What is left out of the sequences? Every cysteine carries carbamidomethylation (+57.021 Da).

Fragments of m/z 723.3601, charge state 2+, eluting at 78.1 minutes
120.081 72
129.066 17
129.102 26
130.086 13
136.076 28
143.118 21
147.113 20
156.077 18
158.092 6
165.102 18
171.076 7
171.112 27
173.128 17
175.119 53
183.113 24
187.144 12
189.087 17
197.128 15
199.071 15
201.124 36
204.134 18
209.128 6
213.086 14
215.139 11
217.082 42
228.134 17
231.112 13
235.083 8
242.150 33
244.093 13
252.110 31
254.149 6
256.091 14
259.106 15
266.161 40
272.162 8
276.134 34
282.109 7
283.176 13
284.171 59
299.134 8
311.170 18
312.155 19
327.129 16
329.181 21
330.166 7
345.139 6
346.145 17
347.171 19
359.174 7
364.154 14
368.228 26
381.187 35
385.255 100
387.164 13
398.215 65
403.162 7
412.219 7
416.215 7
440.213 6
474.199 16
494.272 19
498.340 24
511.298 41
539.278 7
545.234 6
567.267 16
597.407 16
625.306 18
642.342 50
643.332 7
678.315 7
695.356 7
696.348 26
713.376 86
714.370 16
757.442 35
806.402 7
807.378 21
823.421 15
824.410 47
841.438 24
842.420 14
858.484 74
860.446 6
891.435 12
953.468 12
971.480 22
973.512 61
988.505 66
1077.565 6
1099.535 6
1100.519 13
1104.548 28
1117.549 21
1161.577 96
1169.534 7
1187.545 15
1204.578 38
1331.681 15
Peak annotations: 713.376 y6, 120.081 imm(F), 988.505 y8, 398.215 y3, 284.171 y2, 642.342 y5, 824.410 y7-NH3, 511.298 y4, 266.161 y2-H2O, 1204.578 y10, 381.187 y3-NH3, 242.150 b3, 696.348 y6-NH3, 129.102 y1-H2O, 841.438 y7, 971.480 y8-NH3, 1117.549 y9, 329.181 b4, 147.113 y1, 494.272 y4-NH3, 347.171 internal FQA, 312.155 internal LSE-H2O, 625.306 y5-NH3, 311.170 b4-H2O, 129.066 b2, 1187.545 y10-NH3, 130.086 y1-NH3, 1100.519 y9-NH3, 272.162 internal ALS, 359.174 internal MLN, 330.166 internal LSE, 1099.535 y9-H2O, 254.149 internal ALS-H2O, 440.213 b5-H2O
Rank 1: GALSEFQAMLNHK
ID confidence: 0.99
Modified residues: none
Chemical formula: C63H100N18O19S
Precursor mass error: -5.3 ppm
Backbone bonds with an ion: 11 of 12
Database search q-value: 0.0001
Protein's organism: Mus musculus

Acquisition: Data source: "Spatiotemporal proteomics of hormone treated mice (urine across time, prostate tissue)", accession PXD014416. The sample was prepared from Mus musculus. Experimental condition: material: prostate; treatment: untreated; time: 8 weeks. Cleavage enzyme: trypsin. The spectra come from Q Exactive, and fragmentation was by HCD.